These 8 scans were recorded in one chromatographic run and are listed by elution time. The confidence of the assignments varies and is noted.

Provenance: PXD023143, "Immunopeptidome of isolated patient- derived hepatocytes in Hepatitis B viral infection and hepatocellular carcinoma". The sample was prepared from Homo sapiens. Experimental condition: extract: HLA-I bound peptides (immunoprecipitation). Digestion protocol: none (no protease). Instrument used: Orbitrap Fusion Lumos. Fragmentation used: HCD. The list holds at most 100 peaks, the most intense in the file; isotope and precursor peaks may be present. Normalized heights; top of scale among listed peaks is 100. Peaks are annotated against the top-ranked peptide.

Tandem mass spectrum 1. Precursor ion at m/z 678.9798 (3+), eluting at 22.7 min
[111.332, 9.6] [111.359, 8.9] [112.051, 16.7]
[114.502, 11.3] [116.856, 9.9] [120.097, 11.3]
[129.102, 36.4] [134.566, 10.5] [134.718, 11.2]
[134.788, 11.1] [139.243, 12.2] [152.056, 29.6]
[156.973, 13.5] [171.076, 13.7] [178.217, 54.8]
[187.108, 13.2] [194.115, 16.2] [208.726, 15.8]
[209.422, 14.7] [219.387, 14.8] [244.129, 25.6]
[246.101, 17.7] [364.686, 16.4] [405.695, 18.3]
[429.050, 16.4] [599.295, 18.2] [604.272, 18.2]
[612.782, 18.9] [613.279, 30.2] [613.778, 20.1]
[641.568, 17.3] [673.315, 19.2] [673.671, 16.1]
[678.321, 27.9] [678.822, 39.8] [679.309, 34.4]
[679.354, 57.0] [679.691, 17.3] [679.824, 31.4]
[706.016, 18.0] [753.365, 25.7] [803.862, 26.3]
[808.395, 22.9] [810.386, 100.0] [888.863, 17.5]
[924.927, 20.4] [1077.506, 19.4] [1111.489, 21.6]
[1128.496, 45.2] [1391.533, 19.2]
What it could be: no reliable match

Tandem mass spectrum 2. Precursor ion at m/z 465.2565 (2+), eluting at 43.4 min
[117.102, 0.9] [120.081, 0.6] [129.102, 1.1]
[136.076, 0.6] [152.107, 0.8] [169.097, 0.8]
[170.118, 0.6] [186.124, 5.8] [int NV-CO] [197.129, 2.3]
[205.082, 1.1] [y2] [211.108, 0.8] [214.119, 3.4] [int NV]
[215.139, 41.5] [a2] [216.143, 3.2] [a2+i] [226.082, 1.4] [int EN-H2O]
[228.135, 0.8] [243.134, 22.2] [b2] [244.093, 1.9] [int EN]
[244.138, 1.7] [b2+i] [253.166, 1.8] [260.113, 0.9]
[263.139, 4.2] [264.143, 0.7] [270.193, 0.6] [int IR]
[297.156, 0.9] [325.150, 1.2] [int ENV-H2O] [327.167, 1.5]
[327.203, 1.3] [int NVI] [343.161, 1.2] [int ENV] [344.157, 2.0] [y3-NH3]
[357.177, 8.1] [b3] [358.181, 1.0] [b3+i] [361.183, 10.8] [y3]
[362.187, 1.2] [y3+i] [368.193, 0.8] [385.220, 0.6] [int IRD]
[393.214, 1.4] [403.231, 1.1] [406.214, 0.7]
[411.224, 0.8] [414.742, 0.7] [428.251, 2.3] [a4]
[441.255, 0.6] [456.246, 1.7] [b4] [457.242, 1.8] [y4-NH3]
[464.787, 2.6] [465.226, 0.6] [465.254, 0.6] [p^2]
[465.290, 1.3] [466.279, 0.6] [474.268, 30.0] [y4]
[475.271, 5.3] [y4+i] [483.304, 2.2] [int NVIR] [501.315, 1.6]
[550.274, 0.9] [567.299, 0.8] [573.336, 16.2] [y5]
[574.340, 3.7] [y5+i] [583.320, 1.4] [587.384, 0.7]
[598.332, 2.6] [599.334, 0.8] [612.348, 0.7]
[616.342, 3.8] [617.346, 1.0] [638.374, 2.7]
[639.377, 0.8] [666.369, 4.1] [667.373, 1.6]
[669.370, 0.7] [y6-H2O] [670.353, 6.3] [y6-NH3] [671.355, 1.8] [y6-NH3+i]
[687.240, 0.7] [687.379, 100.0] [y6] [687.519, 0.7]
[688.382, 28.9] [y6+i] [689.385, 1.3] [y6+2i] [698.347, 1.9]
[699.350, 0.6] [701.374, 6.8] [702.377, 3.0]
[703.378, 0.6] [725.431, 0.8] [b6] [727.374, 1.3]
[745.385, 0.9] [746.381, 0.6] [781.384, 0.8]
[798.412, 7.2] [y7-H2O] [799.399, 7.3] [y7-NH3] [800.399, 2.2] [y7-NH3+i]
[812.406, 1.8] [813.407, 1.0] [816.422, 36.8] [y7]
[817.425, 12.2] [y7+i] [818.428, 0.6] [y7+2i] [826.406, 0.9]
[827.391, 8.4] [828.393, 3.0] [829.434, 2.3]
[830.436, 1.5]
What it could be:
1. LENVIRDA (fairly confident)
Chemical formula: C39H68N12O14
Intensity explained: 81%
Order not fixed by the main ion series: D7-A8
Likely interfering peptide: VQGRPGAPF, 2+, precursor 464.75. Ions: b2 = 228.135 | y2 = 263.139 | b4 = 441.255 | b7 = 666.369 | y7 = 701.374 | y8 = 829.434

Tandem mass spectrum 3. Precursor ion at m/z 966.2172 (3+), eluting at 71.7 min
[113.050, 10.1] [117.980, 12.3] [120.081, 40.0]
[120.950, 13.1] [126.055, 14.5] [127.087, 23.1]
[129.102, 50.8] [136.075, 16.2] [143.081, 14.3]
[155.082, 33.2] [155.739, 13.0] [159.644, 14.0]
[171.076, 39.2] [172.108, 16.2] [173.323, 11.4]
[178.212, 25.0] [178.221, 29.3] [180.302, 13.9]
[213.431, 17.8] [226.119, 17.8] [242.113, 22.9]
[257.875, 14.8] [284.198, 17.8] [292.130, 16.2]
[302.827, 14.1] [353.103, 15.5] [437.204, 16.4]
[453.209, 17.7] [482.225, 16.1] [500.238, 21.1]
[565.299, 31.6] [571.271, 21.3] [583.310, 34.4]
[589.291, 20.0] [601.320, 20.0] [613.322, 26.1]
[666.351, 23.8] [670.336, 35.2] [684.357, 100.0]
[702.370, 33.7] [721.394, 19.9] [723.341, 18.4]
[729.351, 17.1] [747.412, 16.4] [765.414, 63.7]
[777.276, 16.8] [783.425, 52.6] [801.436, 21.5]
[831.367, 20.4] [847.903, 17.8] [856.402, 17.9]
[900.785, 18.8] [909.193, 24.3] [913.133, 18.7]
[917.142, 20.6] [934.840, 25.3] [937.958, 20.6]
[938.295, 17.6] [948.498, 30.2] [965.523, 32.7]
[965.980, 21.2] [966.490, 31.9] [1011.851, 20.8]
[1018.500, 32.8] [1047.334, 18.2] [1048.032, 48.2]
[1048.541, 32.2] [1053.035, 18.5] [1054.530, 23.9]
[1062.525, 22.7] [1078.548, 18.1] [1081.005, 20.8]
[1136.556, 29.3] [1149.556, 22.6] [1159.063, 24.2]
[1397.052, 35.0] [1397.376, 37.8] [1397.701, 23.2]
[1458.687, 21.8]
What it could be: none found

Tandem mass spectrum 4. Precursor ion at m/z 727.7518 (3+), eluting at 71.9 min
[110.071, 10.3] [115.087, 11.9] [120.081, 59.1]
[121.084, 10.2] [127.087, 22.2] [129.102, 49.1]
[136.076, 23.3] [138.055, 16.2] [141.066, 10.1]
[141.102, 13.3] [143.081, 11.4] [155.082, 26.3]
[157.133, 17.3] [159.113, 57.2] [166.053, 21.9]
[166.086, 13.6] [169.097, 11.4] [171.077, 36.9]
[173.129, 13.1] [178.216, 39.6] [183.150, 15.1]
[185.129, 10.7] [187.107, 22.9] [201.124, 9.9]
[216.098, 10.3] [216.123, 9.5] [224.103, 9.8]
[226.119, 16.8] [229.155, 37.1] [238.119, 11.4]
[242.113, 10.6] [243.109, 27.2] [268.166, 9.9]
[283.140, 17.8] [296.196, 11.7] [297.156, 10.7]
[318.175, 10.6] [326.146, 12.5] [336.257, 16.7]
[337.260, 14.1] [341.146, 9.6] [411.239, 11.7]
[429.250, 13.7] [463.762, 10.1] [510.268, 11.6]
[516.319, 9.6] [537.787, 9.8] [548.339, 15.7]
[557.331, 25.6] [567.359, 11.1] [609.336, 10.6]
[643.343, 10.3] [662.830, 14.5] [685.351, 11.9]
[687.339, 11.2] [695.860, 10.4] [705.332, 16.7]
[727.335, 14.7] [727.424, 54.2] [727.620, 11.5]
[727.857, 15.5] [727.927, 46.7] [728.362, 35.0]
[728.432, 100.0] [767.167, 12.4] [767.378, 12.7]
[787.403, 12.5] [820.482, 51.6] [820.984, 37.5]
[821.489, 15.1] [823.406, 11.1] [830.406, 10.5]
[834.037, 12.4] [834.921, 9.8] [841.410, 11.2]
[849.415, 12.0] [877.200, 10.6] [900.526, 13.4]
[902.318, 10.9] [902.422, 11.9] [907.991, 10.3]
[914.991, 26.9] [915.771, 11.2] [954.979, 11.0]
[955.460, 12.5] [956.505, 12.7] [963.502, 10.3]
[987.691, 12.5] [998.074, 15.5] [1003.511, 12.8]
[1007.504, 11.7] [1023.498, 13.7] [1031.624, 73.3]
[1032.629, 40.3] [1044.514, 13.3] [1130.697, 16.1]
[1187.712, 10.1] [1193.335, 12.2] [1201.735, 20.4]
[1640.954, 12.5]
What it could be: no reliable match

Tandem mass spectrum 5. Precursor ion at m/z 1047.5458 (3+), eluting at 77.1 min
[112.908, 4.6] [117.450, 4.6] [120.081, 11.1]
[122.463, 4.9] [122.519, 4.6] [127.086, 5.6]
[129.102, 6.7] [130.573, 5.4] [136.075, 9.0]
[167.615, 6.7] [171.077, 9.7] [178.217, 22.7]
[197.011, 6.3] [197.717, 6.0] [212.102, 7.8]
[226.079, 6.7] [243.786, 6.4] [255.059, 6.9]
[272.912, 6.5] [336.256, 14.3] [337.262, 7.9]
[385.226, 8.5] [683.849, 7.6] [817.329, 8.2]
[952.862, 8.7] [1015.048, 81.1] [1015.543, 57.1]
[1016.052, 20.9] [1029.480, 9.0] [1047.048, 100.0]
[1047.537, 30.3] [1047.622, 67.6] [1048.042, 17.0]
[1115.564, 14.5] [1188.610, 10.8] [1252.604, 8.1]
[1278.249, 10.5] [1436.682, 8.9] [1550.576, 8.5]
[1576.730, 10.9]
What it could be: unidentified

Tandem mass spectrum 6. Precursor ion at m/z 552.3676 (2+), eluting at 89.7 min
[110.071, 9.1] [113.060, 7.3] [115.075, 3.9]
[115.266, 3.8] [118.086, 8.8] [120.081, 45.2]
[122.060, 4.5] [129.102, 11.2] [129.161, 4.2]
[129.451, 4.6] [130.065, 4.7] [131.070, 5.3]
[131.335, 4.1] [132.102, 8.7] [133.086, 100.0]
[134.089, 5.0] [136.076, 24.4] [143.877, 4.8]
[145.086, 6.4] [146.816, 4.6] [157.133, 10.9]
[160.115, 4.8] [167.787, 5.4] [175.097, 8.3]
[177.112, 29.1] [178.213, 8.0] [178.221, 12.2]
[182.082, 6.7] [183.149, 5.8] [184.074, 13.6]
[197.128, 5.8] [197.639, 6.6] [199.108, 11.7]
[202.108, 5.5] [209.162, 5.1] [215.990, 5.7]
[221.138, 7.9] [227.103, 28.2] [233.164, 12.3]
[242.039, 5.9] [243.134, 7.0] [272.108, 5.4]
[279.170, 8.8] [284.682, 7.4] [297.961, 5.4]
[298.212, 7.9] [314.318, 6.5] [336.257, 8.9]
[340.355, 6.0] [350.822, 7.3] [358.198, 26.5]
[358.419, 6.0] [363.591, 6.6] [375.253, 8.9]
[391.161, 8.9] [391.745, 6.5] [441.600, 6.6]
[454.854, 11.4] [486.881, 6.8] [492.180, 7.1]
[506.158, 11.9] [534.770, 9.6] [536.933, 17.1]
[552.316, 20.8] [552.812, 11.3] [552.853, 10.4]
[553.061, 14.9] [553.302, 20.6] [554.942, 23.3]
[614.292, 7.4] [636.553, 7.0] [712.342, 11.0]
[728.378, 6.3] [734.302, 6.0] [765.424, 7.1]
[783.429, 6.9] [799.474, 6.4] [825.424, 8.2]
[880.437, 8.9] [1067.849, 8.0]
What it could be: unidentified

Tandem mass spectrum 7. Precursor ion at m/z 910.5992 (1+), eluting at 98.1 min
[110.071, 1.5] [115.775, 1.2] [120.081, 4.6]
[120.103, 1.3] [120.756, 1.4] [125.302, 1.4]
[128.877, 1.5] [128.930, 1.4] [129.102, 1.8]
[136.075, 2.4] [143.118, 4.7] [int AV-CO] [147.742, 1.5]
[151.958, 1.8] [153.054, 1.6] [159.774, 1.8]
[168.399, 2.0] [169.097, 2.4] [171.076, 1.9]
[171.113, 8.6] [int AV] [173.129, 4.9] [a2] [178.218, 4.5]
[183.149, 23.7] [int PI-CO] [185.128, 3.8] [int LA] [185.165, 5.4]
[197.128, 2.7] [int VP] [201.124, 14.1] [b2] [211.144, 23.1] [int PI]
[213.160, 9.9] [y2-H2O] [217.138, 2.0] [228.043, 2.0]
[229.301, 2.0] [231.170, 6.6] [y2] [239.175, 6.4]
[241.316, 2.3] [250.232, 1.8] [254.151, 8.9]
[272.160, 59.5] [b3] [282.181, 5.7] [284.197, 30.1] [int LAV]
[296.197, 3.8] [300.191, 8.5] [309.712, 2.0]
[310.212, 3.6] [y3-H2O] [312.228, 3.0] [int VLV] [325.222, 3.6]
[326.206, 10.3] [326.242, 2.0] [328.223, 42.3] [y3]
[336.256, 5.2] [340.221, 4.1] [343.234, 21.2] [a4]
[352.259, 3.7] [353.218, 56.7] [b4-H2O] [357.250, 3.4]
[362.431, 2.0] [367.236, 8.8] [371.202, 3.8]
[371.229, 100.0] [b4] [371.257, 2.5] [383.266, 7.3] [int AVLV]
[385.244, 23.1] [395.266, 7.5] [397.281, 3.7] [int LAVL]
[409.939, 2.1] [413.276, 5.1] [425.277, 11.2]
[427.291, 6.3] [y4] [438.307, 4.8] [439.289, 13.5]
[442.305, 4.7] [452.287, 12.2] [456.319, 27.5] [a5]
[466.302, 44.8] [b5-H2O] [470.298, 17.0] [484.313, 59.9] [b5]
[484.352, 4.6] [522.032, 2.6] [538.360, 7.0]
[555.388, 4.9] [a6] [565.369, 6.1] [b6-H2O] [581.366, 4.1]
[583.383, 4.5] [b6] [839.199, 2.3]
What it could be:
1. SLAVLVPIV (fairly confident)
Chemical formula: C44H79N9O11
Intensity explained: 69%
Order not fixed by the main ion series: S1-L2, I8-V9

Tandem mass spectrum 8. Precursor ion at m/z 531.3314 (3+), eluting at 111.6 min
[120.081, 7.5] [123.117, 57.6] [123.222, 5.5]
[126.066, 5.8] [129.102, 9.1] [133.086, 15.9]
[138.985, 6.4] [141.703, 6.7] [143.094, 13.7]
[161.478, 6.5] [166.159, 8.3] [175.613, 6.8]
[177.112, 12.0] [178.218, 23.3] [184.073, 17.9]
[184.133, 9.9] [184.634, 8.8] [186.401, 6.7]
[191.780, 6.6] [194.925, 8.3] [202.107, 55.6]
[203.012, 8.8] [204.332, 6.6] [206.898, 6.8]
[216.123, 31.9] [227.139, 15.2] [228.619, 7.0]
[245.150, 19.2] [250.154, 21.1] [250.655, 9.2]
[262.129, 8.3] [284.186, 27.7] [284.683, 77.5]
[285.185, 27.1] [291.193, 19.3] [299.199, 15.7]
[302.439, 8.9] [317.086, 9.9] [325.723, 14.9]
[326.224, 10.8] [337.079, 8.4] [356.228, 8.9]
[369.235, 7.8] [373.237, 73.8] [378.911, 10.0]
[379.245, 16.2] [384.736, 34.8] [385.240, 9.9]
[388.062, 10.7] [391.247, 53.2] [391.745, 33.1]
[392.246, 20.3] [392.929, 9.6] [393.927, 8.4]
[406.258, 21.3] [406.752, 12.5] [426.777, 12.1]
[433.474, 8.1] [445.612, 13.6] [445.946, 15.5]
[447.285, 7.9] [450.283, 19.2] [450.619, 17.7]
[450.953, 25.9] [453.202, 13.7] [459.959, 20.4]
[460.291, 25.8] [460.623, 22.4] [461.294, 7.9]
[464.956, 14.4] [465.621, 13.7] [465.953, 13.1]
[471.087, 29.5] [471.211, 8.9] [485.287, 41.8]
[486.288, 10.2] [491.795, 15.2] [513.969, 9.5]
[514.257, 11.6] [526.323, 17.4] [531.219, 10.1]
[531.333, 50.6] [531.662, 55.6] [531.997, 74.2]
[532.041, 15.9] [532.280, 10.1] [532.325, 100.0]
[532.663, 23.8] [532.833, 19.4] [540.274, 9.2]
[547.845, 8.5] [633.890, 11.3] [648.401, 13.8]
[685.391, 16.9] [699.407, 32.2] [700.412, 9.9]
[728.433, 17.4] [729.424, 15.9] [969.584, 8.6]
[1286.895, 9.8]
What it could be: unknown